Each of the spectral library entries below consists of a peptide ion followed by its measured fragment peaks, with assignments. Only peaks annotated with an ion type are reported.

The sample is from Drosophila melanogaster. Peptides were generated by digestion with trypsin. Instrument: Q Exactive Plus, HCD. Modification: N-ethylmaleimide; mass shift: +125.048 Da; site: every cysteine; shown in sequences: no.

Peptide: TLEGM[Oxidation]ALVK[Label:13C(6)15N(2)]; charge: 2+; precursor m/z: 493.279
72.082 16 Imm-V
74.061 10 a1
84.045 5 Imm-E-H2O
86.097 36 Imm-L/I
102.056 4 Imm-E
104.053 3 Imm-M
137.117 5 y1-H2O
155.127 9 y1
157.134 2 int. AL-CO
185.128 6 int. AL
187.144 100 a2
197.129 3 b2-H2O
215.139 28 b2
243.134 3 int. LE
442.754 3 y8 2+
578.375 4 y6-CH4SO
642.375 13 y6
707.419 14 y7-CH4SO
753.402 4 y7-H2O
771.417 37 y7
Chance of being right: 0.98

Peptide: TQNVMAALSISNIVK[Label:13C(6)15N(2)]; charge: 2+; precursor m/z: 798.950
137.117 6 y1-H2O
155.127 11 y1
185.128 9 int. AL
186.124 13 int. NV-CO
212.103 6 b2-H2O
213.087 7 b2-NH3
214.119 10 int. NV
230.114 90 b2
254.196 9 y2
302.154 59 int. VMA
344.157 61 b3
415.231 25 a4
426.199 8 b4-NH3
443.226 42 b4
481.322 10 y4
568.355 18 y5
574.266 9 b5
681.440 11 y6
768.471 42 y7
789.944 6 precursor-H2O 2+
881.556 32 y8
952.593 49 y9
1023.630 65 y10
1154.671 100 y11
1253.739 17 y12
1367.783 45 y13
Chance of being right: 0.99

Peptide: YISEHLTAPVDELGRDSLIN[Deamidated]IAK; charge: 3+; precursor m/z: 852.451
185.128 20 int. IA
201.123 12 y2-NH3
215.139 15 int. LT
218.150 35 y2
249.160 42 a2
277.155 15 b2
286.176 12 int. LTA
331.234 32 y3
354.142 10 int. SEH
446.263 12 y4
602.294 13 a5
630.289 35 b5
665.372 31 y12 2+
715.383 12 a6
743.372 44 b6
760.402 70 y21 3+
798.097 14 y22 3+
820.949 52 y15 2+
846.449 28 precursor-H2O 3+
856.466 24 y16 2+
897.450 12 b8-H2O
906.989 100 y17 2+
915.451 23 b8
963.533 59 y18 2+
999.002 18 b18 2+
1032.061 41 y19 2+
1113.059 72 b20 2+
1140.099 39 y21 2+
1169.604 17 b21 2+
1205.121 24 b22 2+
Chance of being right: 0.99